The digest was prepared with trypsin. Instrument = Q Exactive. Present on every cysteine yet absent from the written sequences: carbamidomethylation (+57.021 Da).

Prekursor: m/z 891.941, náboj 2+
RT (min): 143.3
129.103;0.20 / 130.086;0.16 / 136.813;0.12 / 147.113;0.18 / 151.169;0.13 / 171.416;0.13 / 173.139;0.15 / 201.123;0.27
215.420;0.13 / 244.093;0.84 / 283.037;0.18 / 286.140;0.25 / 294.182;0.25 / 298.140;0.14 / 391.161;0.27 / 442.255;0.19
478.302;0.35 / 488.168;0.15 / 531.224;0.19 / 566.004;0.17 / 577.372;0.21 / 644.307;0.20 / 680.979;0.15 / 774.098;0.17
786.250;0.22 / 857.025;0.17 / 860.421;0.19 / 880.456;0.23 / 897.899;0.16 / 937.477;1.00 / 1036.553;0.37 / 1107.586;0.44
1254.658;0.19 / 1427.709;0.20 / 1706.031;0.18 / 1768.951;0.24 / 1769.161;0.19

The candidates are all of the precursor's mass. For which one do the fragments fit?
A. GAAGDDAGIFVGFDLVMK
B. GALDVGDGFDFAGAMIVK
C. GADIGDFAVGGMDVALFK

Option C. Matched b and y ion counts: 1 for A, 1 for B and 10 for C.

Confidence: firm
Matched peaks: 937.477 (y9), 244.093 (b3), 1107.586 (y11), 1036.553 (y10), 478.302 (y4), 391.161 (internal-GDFA), 286.140 (internal-DIG), 294.182 (y2), 880.456 (y8), 577.372 (y5), 129.103 (y1-H2O), 1254.658 (y12), 147.113 (y1), 130.086 (y1-NH3)